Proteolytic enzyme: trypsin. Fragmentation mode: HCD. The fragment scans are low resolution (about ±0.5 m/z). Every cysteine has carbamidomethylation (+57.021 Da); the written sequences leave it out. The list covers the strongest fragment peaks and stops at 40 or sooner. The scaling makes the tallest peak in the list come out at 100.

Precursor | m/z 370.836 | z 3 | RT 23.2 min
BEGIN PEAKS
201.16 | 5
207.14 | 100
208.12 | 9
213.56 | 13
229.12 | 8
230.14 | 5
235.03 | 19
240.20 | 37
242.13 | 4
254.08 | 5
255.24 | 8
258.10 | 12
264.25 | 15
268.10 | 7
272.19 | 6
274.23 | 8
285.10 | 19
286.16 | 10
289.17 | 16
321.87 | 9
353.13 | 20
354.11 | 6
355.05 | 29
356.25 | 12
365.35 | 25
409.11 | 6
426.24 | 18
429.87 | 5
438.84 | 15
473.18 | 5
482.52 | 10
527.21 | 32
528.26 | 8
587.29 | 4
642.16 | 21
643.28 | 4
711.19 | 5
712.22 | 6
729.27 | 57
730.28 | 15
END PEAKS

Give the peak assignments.
289.17 is y2 +NR; 426.24 is y3 +H; 213.56 is y3²⁺; 527.21 is y4 +T; 264.25 is y4²⁺; 642.16 is y5 +D; 729.27 is y6 +S; 365.35 is y6²⁺; 438.84 is y7²⁺ +F; 482.52 is y8²⁺ +S; 235.03 is b2 +FS; 409.11 is y3-NH3; 712.22 is y6-NH3; 473.18 is y8-H2O²⁺; 207.14 is a2; 321.87 is y5²⁺ or y8³⁺; 528.26 is y4 13C; 643.28 is y5 13C; 730.28 is y6 13C

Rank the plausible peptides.
FSFSDTHNR
Probability correct: 0.99
Close rivals: n/a

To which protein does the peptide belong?
Oxalate decarboxylase OxdC (oxdC, O34714), residues 50 to 58.